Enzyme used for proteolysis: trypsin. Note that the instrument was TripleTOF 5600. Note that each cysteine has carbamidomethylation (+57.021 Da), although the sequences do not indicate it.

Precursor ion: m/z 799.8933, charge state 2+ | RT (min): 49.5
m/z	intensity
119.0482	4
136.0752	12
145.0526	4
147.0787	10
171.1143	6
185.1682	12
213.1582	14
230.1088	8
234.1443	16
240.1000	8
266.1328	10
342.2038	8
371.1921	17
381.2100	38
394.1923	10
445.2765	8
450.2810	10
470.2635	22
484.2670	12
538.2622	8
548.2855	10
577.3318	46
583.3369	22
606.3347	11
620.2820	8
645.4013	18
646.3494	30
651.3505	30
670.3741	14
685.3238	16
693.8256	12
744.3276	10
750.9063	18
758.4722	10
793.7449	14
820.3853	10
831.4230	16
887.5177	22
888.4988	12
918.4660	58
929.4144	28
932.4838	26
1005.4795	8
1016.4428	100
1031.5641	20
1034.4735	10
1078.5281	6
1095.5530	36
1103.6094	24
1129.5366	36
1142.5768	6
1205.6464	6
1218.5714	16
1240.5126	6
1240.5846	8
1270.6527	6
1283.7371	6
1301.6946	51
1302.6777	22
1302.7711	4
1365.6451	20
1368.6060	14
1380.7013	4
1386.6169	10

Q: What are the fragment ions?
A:
m/z 234.1443: y2 +SK
m/z 381.2100: y3 +F
m/z 577.3318: y5 +PV
m/z 744.3276: y6 +S[Phospho]
m/z 929.4144: y8 +GQ
m/z 1016.4428: y9 +S
m/z 1129.5366: y10 +L
m/z 1386.6169: y12 +EQ
m/z 693.8256: y12²⁺
m/z 213.1582: b2 +VL
m/z 342.2038: b3 +E
m/z 470.2635: b4 +Q
m/z 583.3369: b5 +L
m/z 670.3741: b6 +S
m/z 1218.5714: b11
m/z 1365.6451: b12 +F
m/z 646.3494: y6-H3PO4
m/z 831.4230: y8-H3PO4
m/z 918.4660: y9-H3PO4
m/z 1031.5641: y10-H3PO4
m/z 1240.5846: y11-NH3
m/z 620.2820: y11-H2O²⁺
m/z 1368.6060: y12-H2O
m/z 185.1682: a2
m/z 750.9063: prec-H3PO4²⁺
m/z 371.1921: int(LEQ)

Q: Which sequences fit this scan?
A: {"VLEQLSGQS[Phospho]PVFSK": "99%"}

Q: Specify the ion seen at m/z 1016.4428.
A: Peak at m/z 1016.4428, assigned y9: the last 9 residues (SGQSPVFSK), charge 1+.

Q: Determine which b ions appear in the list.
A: b2, b3, b4, b5, b6, b11 and b12.

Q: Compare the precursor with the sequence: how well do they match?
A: The computed m/z is 799.8949; the error is therefore -2.0 ppm.